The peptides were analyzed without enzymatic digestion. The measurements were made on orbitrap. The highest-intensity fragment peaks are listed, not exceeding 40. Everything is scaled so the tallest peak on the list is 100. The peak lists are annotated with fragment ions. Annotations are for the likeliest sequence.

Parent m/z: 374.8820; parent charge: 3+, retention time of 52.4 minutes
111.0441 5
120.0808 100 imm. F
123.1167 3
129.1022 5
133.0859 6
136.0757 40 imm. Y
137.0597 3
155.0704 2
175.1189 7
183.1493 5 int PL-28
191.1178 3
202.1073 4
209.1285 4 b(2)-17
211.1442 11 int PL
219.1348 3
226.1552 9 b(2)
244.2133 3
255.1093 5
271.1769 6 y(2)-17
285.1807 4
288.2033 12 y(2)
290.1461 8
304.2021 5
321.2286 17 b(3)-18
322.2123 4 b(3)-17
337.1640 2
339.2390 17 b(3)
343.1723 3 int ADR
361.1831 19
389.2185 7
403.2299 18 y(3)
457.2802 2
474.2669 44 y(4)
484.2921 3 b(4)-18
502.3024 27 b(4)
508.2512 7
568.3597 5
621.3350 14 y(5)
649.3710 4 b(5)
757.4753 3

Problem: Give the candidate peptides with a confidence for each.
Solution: {"KPLYFADRL": "99%"}

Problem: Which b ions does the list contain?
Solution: b2, b3, b4 and b5.

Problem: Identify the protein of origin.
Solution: Annexin A2 (ANXA2, P07355), residues 266 to 274.